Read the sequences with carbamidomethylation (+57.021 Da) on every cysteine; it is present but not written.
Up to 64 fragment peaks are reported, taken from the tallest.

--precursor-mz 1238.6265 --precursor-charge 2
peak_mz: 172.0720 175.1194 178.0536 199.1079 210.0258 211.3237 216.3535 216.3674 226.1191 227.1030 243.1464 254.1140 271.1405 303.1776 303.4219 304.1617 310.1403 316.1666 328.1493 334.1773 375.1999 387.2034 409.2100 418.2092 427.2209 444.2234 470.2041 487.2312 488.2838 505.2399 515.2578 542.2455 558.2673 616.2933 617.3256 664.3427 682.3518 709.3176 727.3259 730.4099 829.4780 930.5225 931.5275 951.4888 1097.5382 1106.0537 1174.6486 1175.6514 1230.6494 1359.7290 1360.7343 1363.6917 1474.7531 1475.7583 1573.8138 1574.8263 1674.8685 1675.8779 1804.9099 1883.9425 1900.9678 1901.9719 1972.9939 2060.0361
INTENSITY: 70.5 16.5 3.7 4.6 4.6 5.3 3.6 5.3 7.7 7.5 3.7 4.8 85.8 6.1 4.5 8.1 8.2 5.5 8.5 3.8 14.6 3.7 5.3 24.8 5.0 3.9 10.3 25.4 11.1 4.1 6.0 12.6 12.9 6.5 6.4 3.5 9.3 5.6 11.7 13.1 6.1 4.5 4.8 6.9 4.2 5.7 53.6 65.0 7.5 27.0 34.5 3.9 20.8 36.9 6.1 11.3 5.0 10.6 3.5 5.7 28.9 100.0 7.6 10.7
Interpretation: (+43.01)-QVFSAPETVDGQPFTVLELAER - 0.90
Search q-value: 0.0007 | Protein: 2-oxoadipate dioxygenase/decarboxylase (NITINOP_2691, A0A0S4KV38) | Organism: Candidatus Nitrospira
Assigned peaks: {"b1": 172.07, "y1": 175.12, "int PE-CO": 199.11, "int QP": 226.12, "int PE": 227.10, "a2": 243.15, "b2-NH3": 254.11, "b2": 271.14, "y2": 304.16, "int PET-H2O": 310.14, "int VFS-H2O": 316.17, "int PET": 328.15, "int VFS": 334.18, "y3": 375.20, "b3": 418.21, "int PETV": 427.22, "b4-H2O": 487.23, "y4": 488.28, "b4": 505.24, "int PETVD": 542.25, "b5-H2O": 558.27, "y5": 617.33, "y6": 730.41, "y7": 829.48, "y8": 930.52, "y8 iso1": 931.53, "y10": 1174.65, "y10 iso1": 1175.65, "y12": 1359.73, "y12 iso1": 1360.73, "y13": 1474.75, "y13 iso1": 1475.76, "y14": 1573.81, "y14 iso1": 1574.83, "y15": 1674.87, "y17-NH3": 1883.94, "y17": 1900.97}

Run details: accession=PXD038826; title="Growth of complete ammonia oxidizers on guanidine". The material is from Candidatus Nitrospira inopinata. Cleaved with trypsin. The instrument was Q Exactive HF, and the fragmentation method was HCD.